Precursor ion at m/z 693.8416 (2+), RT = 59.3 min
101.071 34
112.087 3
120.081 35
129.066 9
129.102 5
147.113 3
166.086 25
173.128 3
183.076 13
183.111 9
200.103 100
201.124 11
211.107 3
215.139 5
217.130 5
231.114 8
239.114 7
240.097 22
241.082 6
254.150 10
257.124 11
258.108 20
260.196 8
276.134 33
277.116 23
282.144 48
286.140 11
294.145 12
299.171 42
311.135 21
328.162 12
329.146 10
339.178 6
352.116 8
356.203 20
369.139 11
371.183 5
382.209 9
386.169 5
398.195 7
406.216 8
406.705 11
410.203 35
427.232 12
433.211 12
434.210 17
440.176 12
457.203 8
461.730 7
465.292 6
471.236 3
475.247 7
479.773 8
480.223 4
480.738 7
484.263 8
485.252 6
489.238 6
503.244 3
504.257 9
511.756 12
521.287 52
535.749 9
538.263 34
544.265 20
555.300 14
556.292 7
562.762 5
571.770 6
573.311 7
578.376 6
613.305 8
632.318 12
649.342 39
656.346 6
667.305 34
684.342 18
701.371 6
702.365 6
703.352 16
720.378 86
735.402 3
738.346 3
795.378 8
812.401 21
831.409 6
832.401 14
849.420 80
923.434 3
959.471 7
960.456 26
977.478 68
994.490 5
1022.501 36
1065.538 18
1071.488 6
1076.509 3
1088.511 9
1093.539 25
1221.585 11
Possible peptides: {"[Gln->pyro-Glu]-QVAQQEAQRAQF": "99%"}
Modifications: cyclisation to pyroglutamate on the N-terminus | Chemical formula: C59H91N19O20 | Monoisotopic mass: 1385.6688 Da | Precursor error: -0.1 ppm | Explained intensity: 76% | Cleavages seen: 10 of 11 | Protein's organism: Homo sapiens | Residues whose order the peaks leave open: Q1-V2
Peak labels:
| m/z | ion |
|---|---|
| 166.086 | y1 |
| 294.145 | y2 |
| 521.287 | y4 |
| 649.342 | y5 |
| 720.378 | y6 |
| 849.420 | y7 |
| 977.478 | y8 |
| 489.238 | y8²⁺ |
| 211.107 | b2 |
| 282.144 | b3 |
| 410.203 | b4 |
| 538.263 | b5 |
| 667.305 | b6 |
| 738.346 | b7 |
| 1022.501 | b9 |
| 511.756 | b9²⁺ |
| 1093.539 | b10 |
| 1221.585 | b11 |
| 276.134 | y2-H2O |
| 277.116 | y2-NH3 |
| 504.257 | y4-NH3 |
| 632.318 | y5-NH3 |
| 703.352 | y6-NH3 |
| 831.409 | y7-H2O |
| 832.401 | y7-NH3 |
| 959.471 | y8-H2O |
| 960.456 | y8-NH3 |
| 1088.511 | y9-NH3 |
| 544.265 | y9-H2O²⁺ |
| 503.244 | b9-NH3²⁺ |
| 1076.509 | b10-NH3 |
| 183.111 | a2 |
| 254.150 | a3 |
| 382.209 | a4 |
| 1065.538 | a10 |
| 200.103 | int AQ |
| 240.097 | int QE-H2O |
| 257.124 | int QQ |
| 258.108 | int QE |
| 299.171 | int VAQ |
| 311.135 | int QEA-H2O |
| 328.162 | int AQQ |
| 329.146 | int QEA |
| 356.203 | int AQR |
| 386.169 | int QQE |
| 427.232 | int VAQQ |
| 457.203 | int AQQE |
| 484.263 | int QRAQ |
| 101.071 | immonium Q |
| 112.087 | immonium R-NH3 |
| 120.081 | immonium F |

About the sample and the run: Sample: Homo sapiens. Experimental condition: method: Q Exactive, LC-MS/MS. The technique used to fragment the peptides was HCD.